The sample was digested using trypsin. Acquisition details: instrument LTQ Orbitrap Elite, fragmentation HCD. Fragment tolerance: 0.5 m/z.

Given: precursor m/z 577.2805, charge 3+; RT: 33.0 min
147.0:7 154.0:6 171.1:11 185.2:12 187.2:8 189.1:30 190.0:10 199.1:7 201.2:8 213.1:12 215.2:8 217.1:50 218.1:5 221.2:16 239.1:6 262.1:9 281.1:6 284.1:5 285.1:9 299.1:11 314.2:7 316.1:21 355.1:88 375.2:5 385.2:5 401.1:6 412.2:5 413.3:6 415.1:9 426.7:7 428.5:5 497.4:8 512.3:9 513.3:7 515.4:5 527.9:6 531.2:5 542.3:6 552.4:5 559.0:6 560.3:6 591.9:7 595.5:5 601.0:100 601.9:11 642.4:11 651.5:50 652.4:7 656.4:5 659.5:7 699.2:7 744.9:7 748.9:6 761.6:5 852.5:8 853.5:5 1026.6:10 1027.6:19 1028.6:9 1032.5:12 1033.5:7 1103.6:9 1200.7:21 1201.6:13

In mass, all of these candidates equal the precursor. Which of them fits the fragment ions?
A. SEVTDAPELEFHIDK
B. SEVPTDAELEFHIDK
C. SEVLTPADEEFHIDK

The answer is C. The b and y ion matches total 8 for A, 9 for B and 13 for C.

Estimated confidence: 0.99
Interpreted peaks:
  147.0 y1
  189.1 a2
  199.1 b2-H2O
  217.1 b2
  262.1 y2
  316.1 b3
  375.2 y3
  512.3 y4
  552.4 y9++
  601.0 y10++
  642.4 y5-NH3 or y11-H2O++
  651.5 y11++
  659.5 y5
  1032.5 y8
  1033.5 y8 isotope
  1103.6 y9
  1200.7 y10
  1201.6 y10 isotope